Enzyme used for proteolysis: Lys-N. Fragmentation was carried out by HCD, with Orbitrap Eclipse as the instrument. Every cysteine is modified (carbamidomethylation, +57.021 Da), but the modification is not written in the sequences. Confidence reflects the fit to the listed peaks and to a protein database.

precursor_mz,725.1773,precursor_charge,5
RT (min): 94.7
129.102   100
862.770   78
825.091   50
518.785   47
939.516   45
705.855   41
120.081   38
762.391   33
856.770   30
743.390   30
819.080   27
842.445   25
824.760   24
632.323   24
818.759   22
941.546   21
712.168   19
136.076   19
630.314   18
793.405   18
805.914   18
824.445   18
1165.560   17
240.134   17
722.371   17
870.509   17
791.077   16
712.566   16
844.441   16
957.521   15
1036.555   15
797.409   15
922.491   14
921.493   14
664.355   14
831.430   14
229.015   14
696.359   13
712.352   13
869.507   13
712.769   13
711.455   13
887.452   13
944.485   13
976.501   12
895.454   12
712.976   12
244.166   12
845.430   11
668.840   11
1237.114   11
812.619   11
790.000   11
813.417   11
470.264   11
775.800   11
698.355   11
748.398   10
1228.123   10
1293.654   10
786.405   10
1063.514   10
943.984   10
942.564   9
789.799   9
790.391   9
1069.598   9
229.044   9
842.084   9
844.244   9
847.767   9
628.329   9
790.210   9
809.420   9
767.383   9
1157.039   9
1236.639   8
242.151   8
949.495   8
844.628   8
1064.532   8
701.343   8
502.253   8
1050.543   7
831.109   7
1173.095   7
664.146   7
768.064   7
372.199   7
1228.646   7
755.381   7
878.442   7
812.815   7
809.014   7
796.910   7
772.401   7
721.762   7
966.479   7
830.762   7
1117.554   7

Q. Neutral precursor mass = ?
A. First m/z − 1.00728, then × 5: 3620.850 Da.

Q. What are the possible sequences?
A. {"KKYEGGRELSDFISYLQREATNPPVIQEEKP": "almost certain"}

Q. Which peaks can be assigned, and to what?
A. {"imm(F)": 120.081, "b2++": 129.102, "imm(Y)": 136.076, "LQ internal": 242.151, "y2": 244.166, "y6++": 372.199, "y8++": 470.264, "y4": 502.253, "y9++": 518.785, "y5": 630.314, "b11++": 632.323, "PVIQEE internal": 696.359, "b12++": 705.855, "precursor-NH3^5": 721.762, "y6": 743.390, "b13++": 762.391, "b19+++": 767.383, "b20+++": 791.077, "b14-H2O++": 796.910, "b14-NH3++": 797.409, "b14++": 805.914, "y7-H2O": 824.445, "b21+++": 824.760, "b21+++ M+1": 825.091, "b22+++": 862.770, "b15-H2O++": 878.442, "b15++": 887.452, "y8-H2O": 921.493, "y8-NH3": 922.491, "y8": 939.516, "b16++": 943.984, "b16++ M+1": 944.485, "y9": 1036.555, "b21-NH3++": 1228.123, "y21-H2O++": 1228.646, "b21++": 1236.639, "b22++": 1293.654}

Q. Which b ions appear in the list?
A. b2, b11, b12, b13, b14, b15, b16, b19, b20, b21 and b22.